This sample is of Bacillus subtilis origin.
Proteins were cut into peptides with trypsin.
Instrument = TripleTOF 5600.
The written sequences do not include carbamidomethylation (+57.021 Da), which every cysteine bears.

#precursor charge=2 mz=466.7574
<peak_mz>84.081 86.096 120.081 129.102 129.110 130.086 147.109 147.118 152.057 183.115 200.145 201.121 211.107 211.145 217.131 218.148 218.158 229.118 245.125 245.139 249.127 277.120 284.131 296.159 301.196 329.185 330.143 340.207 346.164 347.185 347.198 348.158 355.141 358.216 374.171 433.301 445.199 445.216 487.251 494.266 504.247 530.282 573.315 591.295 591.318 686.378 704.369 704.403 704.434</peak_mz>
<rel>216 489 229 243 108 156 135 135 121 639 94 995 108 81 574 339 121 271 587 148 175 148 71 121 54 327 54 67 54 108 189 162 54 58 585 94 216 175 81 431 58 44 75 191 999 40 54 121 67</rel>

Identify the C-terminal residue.
Residue: lysine (K).

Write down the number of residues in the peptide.
8 residues in total.

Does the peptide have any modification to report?
No, none to report.

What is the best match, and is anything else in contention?
1. EVLPFEAK - high

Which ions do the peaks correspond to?
84.081 (K-NH3 immonium) | 86.096 (L/I immonium) | 120.081 (F immonium) | 129.102 (y1-H2O) | 130.086 (y1-NH3) | 201.121 (a2) | 211.107 (b2-H2O) | 211.145 (LP internal) | 218.148 (y2) | 229.118 (b2) | 249.127 (FE-CO internal) | 277.120 (FE internal) | 296.159 (y5(2+)) | 329.185 (y3-H2O) | 347.198 (y3) | 348.158 (FEA internal) | 358.216 (LPF internal) | 374.171 (PFE internal) | 494.266 (y4) | 573.315 (y5-H2O) | 591.318 (y5) | 686.378 (y6-H2O) | 704.403 (y6)

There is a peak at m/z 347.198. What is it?
The peak at m/z 347.198 is assigned to y3, which represents the last 3 residues (EAK), charge 1+.

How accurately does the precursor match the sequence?
theoretical_mz=466.7580; error=-1.3 ppm.

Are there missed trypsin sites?
None.

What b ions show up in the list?
b2.